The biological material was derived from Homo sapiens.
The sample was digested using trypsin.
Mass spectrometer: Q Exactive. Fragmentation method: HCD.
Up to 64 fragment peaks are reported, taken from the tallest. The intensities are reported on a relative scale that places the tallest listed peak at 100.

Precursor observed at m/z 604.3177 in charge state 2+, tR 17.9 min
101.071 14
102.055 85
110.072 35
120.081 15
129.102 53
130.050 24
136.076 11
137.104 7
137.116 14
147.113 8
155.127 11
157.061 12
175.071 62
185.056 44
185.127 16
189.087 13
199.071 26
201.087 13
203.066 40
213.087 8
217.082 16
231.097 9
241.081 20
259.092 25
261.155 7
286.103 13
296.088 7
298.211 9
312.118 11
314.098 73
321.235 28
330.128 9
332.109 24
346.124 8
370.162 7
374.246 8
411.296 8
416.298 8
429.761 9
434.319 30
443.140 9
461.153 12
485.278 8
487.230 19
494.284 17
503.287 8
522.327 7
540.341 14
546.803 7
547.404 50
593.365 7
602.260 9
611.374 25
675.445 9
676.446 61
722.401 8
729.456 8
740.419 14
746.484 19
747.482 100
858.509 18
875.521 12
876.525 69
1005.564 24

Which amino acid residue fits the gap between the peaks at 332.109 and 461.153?
Gap of 129.044 observed, consistent with residue mass 129.043 for glutamate (E).

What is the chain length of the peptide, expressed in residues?
The peptide has 10 residues.

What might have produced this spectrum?
DSEEAEIIR(+10.01)K(+8.01)
Est. probability: 99%

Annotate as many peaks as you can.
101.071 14 unknown
102.055 85 imm(E)
110.072 35 unknown
120.081 15 unknown
129.102 53 unknown
130.050 24 unknown
136.076 11 unknown
137.104 7 unknown
137.116 14 y1-H2O
147.113 8 unknown
155.127 11 y1
157.061 12 unknown
175.071 62 a2
185.056 44 b2-H2O
185.127 16 unknown
189.087 13 int. SE-CO
199.071 26 int. SE-H2O
201.087 13 int. EA
203.066 40 b2
213.087 8 unknown
217.082 16 int. SE
231.097 9 int. EE-CO
241.081 20 int. EE-H2O
259.092 25 int. EE
261.155 7 unknown
286.103 13 unknown
296.088 7 unknown
298.211 9 unknown
312.118 11 int. EEA-H2O
314.098 73 b3-H2O
321.235 28 y2
330.128 9 int. EEA
332.109 24 b3
346.124 8 int. SEE
370.162 7 unknown
374.246 8 y6^2
411.296 8 unknown
416.298 8 unknown
429.761 9 y7-H2O^2
434.319 30 y3
443.140 9 b4-H2O
461.153 12 b4
485.278 8 unknown
487.230 19 unknown
494.284 17 y8-H2O^2
503.287 8 y8^2
522.327 7 int. EIIR(+10.01)
540.341 14 unknown
546.803 7 y9^2
547.404 50 y4
593.365 7 unknown
602.260 9 unknown
611.374 25 unknown
675.445 9 unknown
676.446 61 y5
722.401 8 unknown
729.456 8 unknown
740.419 14 unknown
746.484 19 unknown
747.482 100 y6
858.509 18 y7-H2O
875.521 12 unknown
876.525 69 y7
1005.564 24 y8

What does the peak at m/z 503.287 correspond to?
m/z 503.287 is identified as y8^2, representing the last 8 residues (EEAEIIRK), charge 2+.

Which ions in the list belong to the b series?
b2, b3 and b4.